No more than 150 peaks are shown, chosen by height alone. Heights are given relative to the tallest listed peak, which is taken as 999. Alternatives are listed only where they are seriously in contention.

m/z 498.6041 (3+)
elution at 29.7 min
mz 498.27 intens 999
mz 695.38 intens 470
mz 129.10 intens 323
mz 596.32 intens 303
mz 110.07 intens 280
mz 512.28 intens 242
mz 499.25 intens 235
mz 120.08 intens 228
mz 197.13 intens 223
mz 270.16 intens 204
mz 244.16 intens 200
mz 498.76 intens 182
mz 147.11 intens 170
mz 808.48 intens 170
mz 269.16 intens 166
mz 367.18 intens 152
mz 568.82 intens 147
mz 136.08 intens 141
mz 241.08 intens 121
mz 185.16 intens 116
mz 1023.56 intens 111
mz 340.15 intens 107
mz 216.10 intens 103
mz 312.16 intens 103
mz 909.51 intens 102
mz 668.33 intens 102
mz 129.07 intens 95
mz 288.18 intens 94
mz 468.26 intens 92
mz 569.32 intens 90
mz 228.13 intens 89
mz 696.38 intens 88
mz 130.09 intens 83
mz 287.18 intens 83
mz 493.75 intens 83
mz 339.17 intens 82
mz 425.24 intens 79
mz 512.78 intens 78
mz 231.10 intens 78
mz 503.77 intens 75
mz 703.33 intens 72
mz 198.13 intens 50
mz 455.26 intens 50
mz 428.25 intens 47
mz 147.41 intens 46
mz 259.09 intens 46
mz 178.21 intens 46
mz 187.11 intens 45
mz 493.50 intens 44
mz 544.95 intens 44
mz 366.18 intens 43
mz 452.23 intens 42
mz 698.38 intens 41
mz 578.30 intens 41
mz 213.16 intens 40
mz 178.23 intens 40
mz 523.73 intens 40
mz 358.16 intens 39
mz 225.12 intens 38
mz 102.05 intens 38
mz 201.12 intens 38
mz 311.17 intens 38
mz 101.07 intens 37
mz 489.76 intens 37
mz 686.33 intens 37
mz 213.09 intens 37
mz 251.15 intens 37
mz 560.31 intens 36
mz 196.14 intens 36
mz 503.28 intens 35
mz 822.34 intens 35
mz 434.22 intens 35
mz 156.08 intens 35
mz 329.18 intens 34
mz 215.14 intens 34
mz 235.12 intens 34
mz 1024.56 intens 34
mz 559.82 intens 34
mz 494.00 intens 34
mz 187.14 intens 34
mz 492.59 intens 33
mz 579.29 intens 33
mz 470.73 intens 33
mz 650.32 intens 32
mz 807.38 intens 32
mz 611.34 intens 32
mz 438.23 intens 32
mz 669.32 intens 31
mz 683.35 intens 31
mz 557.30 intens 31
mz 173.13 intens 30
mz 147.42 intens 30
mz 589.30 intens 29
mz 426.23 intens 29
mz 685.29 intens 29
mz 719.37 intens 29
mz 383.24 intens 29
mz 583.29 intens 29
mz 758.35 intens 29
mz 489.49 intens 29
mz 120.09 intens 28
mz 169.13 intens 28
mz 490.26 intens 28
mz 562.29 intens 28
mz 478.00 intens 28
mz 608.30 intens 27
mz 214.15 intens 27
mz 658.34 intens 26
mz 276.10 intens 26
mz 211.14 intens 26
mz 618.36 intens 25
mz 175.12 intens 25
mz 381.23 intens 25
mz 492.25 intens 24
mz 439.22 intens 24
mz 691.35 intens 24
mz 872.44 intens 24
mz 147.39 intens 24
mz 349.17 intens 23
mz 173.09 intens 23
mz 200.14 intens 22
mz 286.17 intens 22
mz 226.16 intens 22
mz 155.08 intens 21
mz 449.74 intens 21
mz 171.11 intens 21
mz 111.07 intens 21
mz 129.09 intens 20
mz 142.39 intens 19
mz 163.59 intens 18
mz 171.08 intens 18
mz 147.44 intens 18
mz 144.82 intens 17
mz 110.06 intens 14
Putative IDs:
  EEVINTLVQSHPK, 0.99
Formula: C65H108N18O22
Matched intensity: 49%
Bonds covered: 11 of 12
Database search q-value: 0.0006
Order not fixed by the main ion series: none
Assigned peaks:
ion	m/z
y1	147.11
y2	244.16
y3	381.23
y4	468.26
y5	596.32
y6	695.38
y8	909.51
y8^2	455.26
y9	1023.56
y9^2	512.28
y10^2	568.82
y11^2	618.36
b2	259.09
b3	358.16
b6	686.33
y1-H2O	129.10
y1-NH3	130.09
y2-H2O	226.16
y5-H2O	578.30
y5-NH3	579.29
y9-H2O^2	503.28
y9-NH3^2	503.77
y10-H2O^2	559.82
y10-NH3^2	560.31
b2-H2O	241.08
b3-H2O	340.15
b6-H2O	668.33
a1	102.05
a2	231.10
a6	658.34
precursor-H2O^3	492.59
internal VI-CO	185.16
internal TL-CO	187.14
internal TL-H2O	197.13
internal IN-CO	200.14
internal VI	213.16
internal TL	215.14
internal NT	216.10
internal IN	228.13
internal HP	235.12
internal INT-H2O	311.17
internal INT	329.18
internal VINT	428.25
internal VQSH	452.23
imm Q	101.07
imm H	110.07
imm H+i	111.07
internal TL-H2O+i	198.13
y9^2+i	512.78
y10^2+i	569.32
b6-H2O+i	669.32
y6+i	696.38
y9+i	1024.56

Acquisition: Synthetic tryptic peptides representing human proteins were made in pools of about 1,000 peptides and measured by LC-MS/MS. Runs differ by peptide pool and by fragmentation method (HCD, CID, ETD, EThCD), to build a spectral library for deep-learning spectrum prediction. Conditions of this sample: run type: standard; material: synthetic tryptic peptide pool. MS instrument: Orbitrap Fusion ETD | fragmentation: HCD. Origin: chemical peptide synthesis.